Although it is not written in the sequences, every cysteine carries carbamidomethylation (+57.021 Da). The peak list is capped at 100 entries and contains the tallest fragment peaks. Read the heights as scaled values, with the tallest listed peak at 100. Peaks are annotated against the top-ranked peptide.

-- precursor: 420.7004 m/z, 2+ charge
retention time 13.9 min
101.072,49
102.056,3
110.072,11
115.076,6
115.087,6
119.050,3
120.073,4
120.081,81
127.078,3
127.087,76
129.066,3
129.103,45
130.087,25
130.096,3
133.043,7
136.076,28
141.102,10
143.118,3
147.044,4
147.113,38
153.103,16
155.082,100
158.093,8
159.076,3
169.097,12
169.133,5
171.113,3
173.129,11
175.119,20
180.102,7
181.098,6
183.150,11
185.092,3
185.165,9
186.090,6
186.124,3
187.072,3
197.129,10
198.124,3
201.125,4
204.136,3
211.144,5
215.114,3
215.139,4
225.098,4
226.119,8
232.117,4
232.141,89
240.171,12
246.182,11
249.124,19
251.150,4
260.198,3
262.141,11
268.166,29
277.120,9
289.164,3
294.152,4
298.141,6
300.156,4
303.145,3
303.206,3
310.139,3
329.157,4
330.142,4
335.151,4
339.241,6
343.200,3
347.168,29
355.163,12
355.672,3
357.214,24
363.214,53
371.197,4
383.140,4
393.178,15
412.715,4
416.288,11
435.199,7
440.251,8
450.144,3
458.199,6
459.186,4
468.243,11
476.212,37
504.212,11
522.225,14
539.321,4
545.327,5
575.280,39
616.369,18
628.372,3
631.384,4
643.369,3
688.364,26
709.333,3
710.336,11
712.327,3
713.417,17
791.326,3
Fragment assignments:
  101.072 a1
  110.072 imm(H)
  158.093 y1-NH3
  175.119 y1
  215.114 y2-NH3
  232.141 y2
  329.157 y3-H2O
  330.142 y3-NH3
  347.168 y3
  458.199 y4-H2O
  459.186 y4-NH3
  476.212 y4
  575.280 y5
Interpretation: QHVQ[Deamidated]DGR [99%]
Molecular formula: C33H53N13O13
Calculated mass: 839.3886 Da
Mass error: -2.8 ppm
Order taken from the database: Q1-H2

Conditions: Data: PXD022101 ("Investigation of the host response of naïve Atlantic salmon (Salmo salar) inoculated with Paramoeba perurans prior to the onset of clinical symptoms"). The biological material was derived from Salmo salar. Conditions of this sample: material: blood serum. Digestion protease: trypsin. Mass spectrometer: Q Exactive. Fragmentation method: HCD.